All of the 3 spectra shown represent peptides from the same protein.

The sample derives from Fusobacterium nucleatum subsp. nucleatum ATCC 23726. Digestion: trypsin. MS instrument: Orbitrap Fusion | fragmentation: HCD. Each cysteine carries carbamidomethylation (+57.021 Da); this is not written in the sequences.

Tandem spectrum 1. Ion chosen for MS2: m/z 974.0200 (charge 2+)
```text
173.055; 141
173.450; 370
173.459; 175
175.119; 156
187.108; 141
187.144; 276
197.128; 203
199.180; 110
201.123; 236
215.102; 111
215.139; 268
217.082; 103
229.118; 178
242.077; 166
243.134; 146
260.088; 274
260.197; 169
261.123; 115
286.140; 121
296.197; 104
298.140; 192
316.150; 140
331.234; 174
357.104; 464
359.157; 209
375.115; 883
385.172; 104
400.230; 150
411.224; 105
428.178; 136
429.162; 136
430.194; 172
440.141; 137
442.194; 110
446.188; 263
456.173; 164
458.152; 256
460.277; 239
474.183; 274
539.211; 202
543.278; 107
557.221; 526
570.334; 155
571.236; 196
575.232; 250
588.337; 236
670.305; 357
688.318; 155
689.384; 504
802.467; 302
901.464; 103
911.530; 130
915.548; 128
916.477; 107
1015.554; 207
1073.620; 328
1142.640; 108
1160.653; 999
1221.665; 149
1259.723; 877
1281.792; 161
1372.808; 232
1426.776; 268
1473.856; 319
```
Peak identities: 173.055 b2, 187.108 VS internal, 187.144 TI-CO internal, 197.128 TI-H2O internal, 201.123 VT internal, 215.102 DV internal, 215.139 TI internal, 242.077 b3-H2O, 260.088 b3, 260.197 y2, 298.140 DVT-H2O internal, 316.150 DVT internal, 331.234 y3, 357.104 b4-H2O, 359.157 TQE internal, 375.115 b4, 430.194 TQEA internal, 446.188 a5, 456.173 b5-H2O, 460.277 y4, 474.183 b5, 557.221 b6-H2O, 575.232 b6, 588.337 y5, 670.305 b7-H2O, 688.318 b7, 689.384 y6, 802.467 y7, 915.548 y8, 1073.620 y10, 1142.640 y11-H2O, 1160.653 y11, 1259.723 y12, 1372.808 y13, 1473.856 y14
Suggested sequence: DGSDVTIVSTGLLTQEALK, 99%

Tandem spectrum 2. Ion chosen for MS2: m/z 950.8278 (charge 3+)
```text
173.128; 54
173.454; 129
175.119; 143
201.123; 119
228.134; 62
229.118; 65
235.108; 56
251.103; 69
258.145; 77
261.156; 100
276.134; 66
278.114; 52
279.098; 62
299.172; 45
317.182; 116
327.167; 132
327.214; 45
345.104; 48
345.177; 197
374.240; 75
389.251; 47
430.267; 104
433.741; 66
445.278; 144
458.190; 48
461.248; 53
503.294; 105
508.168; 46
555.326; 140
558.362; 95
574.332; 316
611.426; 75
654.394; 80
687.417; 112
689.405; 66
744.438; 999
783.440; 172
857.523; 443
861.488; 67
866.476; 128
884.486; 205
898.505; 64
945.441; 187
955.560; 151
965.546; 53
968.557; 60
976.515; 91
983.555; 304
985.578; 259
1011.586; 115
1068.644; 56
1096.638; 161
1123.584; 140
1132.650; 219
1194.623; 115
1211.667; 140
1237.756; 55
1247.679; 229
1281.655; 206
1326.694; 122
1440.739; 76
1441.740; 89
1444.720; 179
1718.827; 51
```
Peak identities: 173.128 TV-CO internal, 175.119 y1, 201.123 TV internal, 229.118 LD internal, 251.103 YD-CO internal, 276.134 FQ internal, 278.114 NY internal, 279.098 YD internal, 299.172 QIG internal, 327.214 b3, 345.104 DDN internal, 389.251 y3, 433.741 b8-H2O^2, 458.190 LDDN internal, 503.294 y4, 508.168 DDNY internal, 555.326 b5, 574.332 y5, 654.394 b6, 687.417 y6, 744.438 y7, 783.440 b7, 857.523 y8, 866.476 b8-H2O, 884.486 b8, 955.560 a9, 965.546 b9-H2O, 968.557 y9-NH3, 983.555 b9, 985.578 y9, 1068.644 a10, 1096.638 b10, 1132.650 y10, 1211.667 b11, 1247.679 y11, 1326.694 b12, 1440.739 b13, 1441.740 b13 M+1, 1718.827 b15
Suggested sequence: LGRLDVETVLDDNYDFQIGIANTLR, 99%

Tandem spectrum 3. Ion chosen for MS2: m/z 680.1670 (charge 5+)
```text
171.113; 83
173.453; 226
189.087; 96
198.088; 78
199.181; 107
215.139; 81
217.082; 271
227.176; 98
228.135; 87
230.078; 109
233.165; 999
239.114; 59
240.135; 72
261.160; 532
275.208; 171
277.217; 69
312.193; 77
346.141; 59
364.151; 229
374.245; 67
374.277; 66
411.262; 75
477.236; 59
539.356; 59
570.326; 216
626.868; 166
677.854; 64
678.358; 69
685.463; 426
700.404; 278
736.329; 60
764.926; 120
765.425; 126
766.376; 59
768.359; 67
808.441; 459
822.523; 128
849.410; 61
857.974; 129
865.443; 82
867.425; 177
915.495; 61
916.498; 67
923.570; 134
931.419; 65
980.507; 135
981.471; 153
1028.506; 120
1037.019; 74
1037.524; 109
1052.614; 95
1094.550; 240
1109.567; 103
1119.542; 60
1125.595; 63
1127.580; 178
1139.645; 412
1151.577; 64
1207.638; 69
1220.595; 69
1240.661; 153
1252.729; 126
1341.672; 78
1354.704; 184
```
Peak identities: 171.113 IG internal, 189.087 SE-CO internal, 199.181 II-CO internal, 215.139 IT internal, 217.082 SE internal, 227.176 II internal, 228.135 IGG internal, 233.165 a2, 239.114 TH internal, 261.160 b2, 275.208 y2, 312.193 PTL internal, 346.141 SEF-H2O internal, 364.151 SEF internal, 374.245 b3, 374.277 y3, 411.262 PTLV internal, 477.236 SEFL internal, 539.356 PTLVK internal, 570.326 y10^2, 626.868 y11^2, 677.854 b13^2, 678.358 b13^2 M+1, 685.463 y6, 700.404 y12^2, 764.926 y13^2, 765.425 y13^2 M+1, 808.441 y14^2, 822.523 y7, 857.974 y15^2, 923.570 y8, 1028.506 b9, 1052.614 y9, 1109.567 b10-H2O, 1127.580 b10, 1139.645 y10, 1240.661 b11, 1252.729 y11, 1354.704 b13
Suggested sequence: FIITAEEHSVIGGLGSAVSEFLSETHPTLVKK, 99%

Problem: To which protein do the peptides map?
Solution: Transketolase, pyridine binding domain protein (tkt2, D5RFZ1).

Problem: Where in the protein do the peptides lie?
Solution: LGRLDVETVLDDNYDFQIGIANTLR (162-186), DGSDVTIVSTGLLTQEALK (187-205), FIITAEEHSVIGGLGSAVSEFLSETHPTLVKK (242-273).

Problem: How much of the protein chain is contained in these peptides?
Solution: Coverage = 76/309 residues = 25%.